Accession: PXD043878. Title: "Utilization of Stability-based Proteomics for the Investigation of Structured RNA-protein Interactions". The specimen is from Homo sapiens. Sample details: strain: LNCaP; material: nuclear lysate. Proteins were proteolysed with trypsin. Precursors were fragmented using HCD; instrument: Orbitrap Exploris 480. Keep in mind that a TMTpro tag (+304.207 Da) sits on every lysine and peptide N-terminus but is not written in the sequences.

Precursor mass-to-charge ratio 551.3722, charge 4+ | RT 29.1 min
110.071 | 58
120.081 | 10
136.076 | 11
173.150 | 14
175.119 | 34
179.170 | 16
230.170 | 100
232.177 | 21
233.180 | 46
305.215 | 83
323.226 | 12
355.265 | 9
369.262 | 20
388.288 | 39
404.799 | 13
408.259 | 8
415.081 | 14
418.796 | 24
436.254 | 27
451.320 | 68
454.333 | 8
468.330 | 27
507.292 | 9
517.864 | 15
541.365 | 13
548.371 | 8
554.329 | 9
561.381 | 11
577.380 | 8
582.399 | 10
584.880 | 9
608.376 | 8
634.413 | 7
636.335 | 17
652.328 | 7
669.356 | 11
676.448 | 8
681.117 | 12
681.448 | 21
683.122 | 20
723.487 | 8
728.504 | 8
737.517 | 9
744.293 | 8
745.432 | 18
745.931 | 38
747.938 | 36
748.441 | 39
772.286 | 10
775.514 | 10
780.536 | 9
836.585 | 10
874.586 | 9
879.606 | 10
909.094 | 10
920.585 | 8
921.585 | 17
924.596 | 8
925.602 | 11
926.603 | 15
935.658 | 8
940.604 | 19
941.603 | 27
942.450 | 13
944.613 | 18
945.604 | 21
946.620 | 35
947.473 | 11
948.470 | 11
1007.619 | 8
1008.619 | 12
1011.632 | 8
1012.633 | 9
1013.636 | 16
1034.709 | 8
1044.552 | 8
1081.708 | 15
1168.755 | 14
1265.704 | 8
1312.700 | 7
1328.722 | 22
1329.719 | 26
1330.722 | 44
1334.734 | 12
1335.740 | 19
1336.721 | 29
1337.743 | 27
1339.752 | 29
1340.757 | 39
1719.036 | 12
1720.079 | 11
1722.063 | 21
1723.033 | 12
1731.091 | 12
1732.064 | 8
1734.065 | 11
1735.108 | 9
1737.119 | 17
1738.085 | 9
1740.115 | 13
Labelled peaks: 305.215: intact tag, 451.320: y1, 468.330: b3++, 418.796: b2++, 369.262: b1++, 517.864: b4++, 1168.755: y5, 541.365: y4++, 561.381: b5++, 836.585: b2, 737.517: b1, 584.880: y5++, 935.658: b3, 634.413: y6++
Candidate sequences:
1) KVVVSPTKK 90%
Error: -0.9 ppm
Explained intensity: 17%
Backbone bonds with an ion: 6 of 8
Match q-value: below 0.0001
Protein's organism: Homo sapiens
Neutral mass: 2201.460 Da